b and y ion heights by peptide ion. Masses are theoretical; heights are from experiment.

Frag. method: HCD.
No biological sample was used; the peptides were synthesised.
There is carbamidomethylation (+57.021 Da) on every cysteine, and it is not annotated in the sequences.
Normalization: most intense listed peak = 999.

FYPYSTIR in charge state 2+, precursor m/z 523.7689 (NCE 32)
175.119  49 = y1
288.203  6 = y2
311.139  38 = b2
368.703  409 = y6 2+
389.251  24 = y3
450.235  17 = y7 2+
476.283  278 = y4
639.346  308 = y5
736.399  999 = y6
899.462  12 = y7

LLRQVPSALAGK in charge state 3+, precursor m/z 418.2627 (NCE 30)
147.113  896 = y1
204.134  656 = y2
227.175  121 = b2
256.171  315 = b4 2+
273.666  48 = y6 2+
275.171  787 = y3
322.192  426 = y7 2+
383.277  270 = b3
388.255  444 = y4
459.293  376 = y5
511.335  870 = b4
513.806  72 = y10 2+
546.325  848 = y6
570.348  137 = y11 2+
610.404  905 = b5
643.377  999 = y7
865.525  49 = b8

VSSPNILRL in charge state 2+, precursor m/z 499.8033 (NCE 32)
132.102  27 = y1
187.108  158 = b2
257.689  6 = y4 2+
274.140  6 = b3
288.203  97 = y2
363.237  777 = y6 2+
401.287  280 = y3
406.753  140 = y7 2+
514.371  333 = y4
598.320  6 = b6
628.414  461 = y5
725.467  999 = y6
812.499  677 = y7
899.531  737 = y8

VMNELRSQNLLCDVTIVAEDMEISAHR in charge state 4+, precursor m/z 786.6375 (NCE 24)
175.119  118 = y1
231.116  293 = b2
312.178  75 = y2
345.159  76 = b3
383.215  101 = y3
470.247  269 = y4
474.202  72 = b4
479.742  56 = b8 2+
536.764  465 = b9 2+
583.331  119 = y5
593.306  577 = b10 2+
615.954  152 = y16 3+
629.298  222 = y11 2+
649.848  166 = b11 2+
653.648  104 = y17 3+
685.840  189 = y12 2+
691.343  38 = y18 3+
712.374  122 = y6
729.358  29 = y19 3+
729.863  68 = b12 2+
736.364  456 = y13 2+
743.387  101 = b6
785.898  190 = y14 2+
830.419  29 = b7
836.911  39 = b14 2+
843.412  442 = y15 2+
843.414  442 = y7
853.088  67 = y22 3+
890.783  130 = y23 3+
923.427  999 = y16 2+
933.797  86 = y24 3+
958.441  189 = y8
971.811  715 = y25 3+
979.969  432 = y17 2+
993.511  32 = b17 2+
1015.491  134 = y26 3+
1036.511  61 = y18 2+
1072.520  159 = b9
1087.484  117 = y9
1093.551  45 = b19 2+
1158.521  239 = y10
1185.604  165 = b10
1257.589  180 = y11
1298.688  93 = b11
1370.673  53 = y12
1471.721  63 = y13

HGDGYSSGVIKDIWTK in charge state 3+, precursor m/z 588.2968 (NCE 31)
147.113  787 = y1
195.088  389 = b2
248.160  637 = y2
310.115  127 = b3
367.136  76 = b4
381.146  132 = b8 2+
395.727  218 = y6 2+
430.680  128 = b9 2+
434.240  235 = y3
452.269  427 = y7 2+
530.199  330 = b5
530.313  237 = y9 2+
547.324  328 = y4
551.270  116 = b11 2+
573.830  144 = y10 2+
608.783  752 = b12 2+
617.231  199 = b6
617.346  205 = y11 2+
662.351  729 = y5
665.325  413 = b13 2+
727.388  189 = y13 2+
761.285  883 = b8
784.901  283 = y14 2+
790.446  999 = y6
808.889  182 = b15 2+
813.412  683 = y15 2+
860.353  936 = b9
903.530  660 = y7
973.437  475 = b10
1059.620  129 = y9
1233.684  123 = y11

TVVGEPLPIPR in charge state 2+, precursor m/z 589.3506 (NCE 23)
175.119  38 = y1
201.123  677 = b2
272.172  165 = y2
300.192  230 = b3
346.726  123 = y6 2+
357.213  68 = b4
411.248  34 = y7 2+
482.309  174 = y4
486.256  325 = b5
489.293  443 = y9 2+
538.827  24 = y10 2+
583.309  118 = b6
595.393  19 = y5
692.445  999 = y6
696.393  57 = b7
821.488  75 = y7
878.509  398 = y8
906.529  34 = b9
977.578  386 = y9

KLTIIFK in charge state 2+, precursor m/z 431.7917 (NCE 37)
147.113  596 = y1
242.186  102 = b2
294.181  999 = y2
343.234  45 = b3
407.265  372 = y3
456.318  128 = b4
520.349  84 = y4
569.402  41 = b5
621.397  239 = y5
716.471  27 = b6
734.481  159 = y6

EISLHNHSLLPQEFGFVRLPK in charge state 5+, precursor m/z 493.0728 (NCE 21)
147.113  43 = y1
244.166  52 = y2
321.864  81 = y8 3+
380.247  43 = y6 2+
382.208  38 = b10 3+
408.758  408 = y7 2+
414.559  50 = b11 3+
439.915  555 = y11 3+
459.725  76 = b8 2+
477.610  44 = y12 3+
482.292  925 = y8 2+
516.267  329 = b9 2+
546.814  999 = y9 2+
572.809  520 = b10 2+
610.843  100 = y10 2+
621.336  173 = b11 2+
659.369  279 = y11 2+
685.365  108 = b12 2+
749.886  70 = b13 2+

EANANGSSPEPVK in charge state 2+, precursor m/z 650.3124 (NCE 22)
147.113  338 = y1
201.087  169 = b2
246.181  32 = y2
315.130  355 = b3
343.234  899 = y3
386.167  400 = b4
457.733  24 = y9 2+
472.277  44 = y4
493.251  42 = y10 2+
500.210  225 = b5
550.273  472 = y11 2+
557.231  53 = b6
569.329  626 = y5
585.791  73 = y12 2+
644.263  64 = b7
656.361  582 = y6
731.295  56 = b8
743.393  275 = y7
800.415  999 = y8
914.458  848 = y9
957.391  94 = b10
985.495  259 = y10
1054.444  5 = b11
1099.538  147 = y11
1153.512  57 = b12

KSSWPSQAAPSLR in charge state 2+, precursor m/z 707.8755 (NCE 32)
175.119  82 = y1
216.134  45 = b2
303.166  26 = b3
463.756  97 = y9 2+
472.288  129 = y4
489.246  117 = b4
543.325  76 = y5
556.796  32 = y10 2+
614.362  86 = y6
742.421  26 = y7
829.453  115 = y8
926.505  999 = y9
943.463  22 = b9
1112.585  81 = y10
1199.617  111 = y11
1286.649  170 = y12

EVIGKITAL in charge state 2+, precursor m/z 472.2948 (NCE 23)
132.102  332 = y1
203.139  201 = y2
229.118  351 = b2
304.187  37 = y3
342.202  31 = b3
358.239  514 = y7 2+
371.229  6 = b7 2+
406.747  11 = b8 2+
407.773  21 = y8 2+
417.271  24 = y4
527.319  3 = b5
545.366  62 = y5
602.387  999 = y6
640.403  17 = b6
715.471  792 = y7
741.451  36 = b7
812.488  67 = b8
814.540  9 = y8

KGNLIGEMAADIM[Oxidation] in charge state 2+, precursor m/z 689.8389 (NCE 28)
166.053  999 = y1
186.124  6 = b2
279.137  335 = y2
300.167  19 = b3
356.703  4 = b7 2+
394.164  72 = y3
413.251  53 = b4
422.223  10 = b8 2+
457.742  46 = b9 2+
465.201  53 = y4
493.260  20 = b10 2+
526.335  174 = b5
536.238  25 = y5
550.774  25 = b11 2+
583.356  24 = b6
607.316  5 = b12 2+
667.279  24 = y6
712.399  118 = b7
843.439  123 = b8
853.343  12 = y8
914.476  136 = b9
966.427  8 = y9
985.514  129 = b10
1100.541  595 = b11
1213.625  207 = b12

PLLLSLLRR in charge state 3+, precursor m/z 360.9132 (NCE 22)
175.119  29 = y1
211.144  106 = b2
222.656  2 = y3 2+
279.198  3 = y4 2+
322.714  26 = y5 2+
324.228  14 = b3
331.220  3 = y2
379.256  138 = y6 2+
435.798  999 = y7 2+
437.312  3 = b4
444.304  5 = y3
453.810  4 = b8 2+
492.340  691 = y8 2+
524.344  3 = b5
557.388  2 = y4
644.420  8 = y5
757.504  3 = y6